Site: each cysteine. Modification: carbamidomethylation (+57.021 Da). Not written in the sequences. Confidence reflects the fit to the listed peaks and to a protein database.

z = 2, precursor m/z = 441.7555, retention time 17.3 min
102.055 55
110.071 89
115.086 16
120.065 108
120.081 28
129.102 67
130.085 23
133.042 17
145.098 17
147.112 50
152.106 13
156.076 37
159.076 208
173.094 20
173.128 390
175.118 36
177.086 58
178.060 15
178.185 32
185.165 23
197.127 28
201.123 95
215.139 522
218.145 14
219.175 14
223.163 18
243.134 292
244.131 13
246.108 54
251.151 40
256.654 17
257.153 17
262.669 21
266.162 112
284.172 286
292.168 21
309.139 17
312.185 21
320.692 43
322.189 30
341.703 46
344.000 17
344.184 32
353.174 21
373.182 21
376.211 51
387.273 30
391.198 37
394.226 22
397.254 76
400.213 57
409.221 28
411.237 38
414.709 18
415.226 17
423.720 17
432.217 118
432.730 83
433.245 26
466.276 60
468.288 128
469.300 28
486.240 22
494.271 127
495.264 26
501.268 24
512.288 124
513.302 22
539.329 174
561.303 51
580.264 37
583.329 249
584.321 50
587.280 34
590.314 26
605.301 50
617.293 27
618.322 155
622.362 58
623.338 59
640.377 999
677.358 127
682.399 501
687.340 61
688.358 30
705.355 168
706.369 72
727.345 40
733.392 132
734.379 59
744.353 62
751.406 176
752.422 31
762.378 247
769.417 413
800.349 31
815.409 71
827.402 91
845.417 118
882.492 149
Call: LETAALHK, probability 0.99
Modifications: none
Elemental formula: C39H67N11O12
Monoisotopic mass: 881.4971 Da
Precursor error: -0.7 ppm
Matched intensity: 42%
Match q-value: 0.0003
From protein: Succinate dehydrogenase [ubiquinone] iron-sulfur subunit, mitochondrial (SdhB, P21914)
Taxon: Drosophila melanogaster
Stretches of unproven order: none
Fragment annotation:
102.055 imm E
110.071 imm H
129.102 y(1)-H2O+
130.085 y(1)-NH3+
147.112 y(1)+
215.139 a(2)+
243.134 b(2)+
244.131 int TAA
266.162 y(2)-H2O+
284.172 y(2)+
320.692 y(6)++
322.189 int ALH
344.184 b(3)+
376.211 y(7)-H2O++
397.254 y(3)+
433.245 p-NH3++
468.288 y(4)+
539.329 y(5)+
622.362 y(6)-H2O+
640.377 y(6)+
751.406 y(7)-H2O+
769.417 y(7)+

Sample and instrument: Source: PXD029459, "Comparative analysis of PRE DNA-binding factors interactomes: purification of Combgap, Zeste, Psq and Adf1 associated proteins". Source organism: Drosophila melanogaster. Sample conditions: strain: S2 cells; material: nuclear extract; extract: immunoprecipitation eluate. Proteolysis was carried out with trypsin. Measurements were performed with Orbitrap Fusion Lumos as the instrument.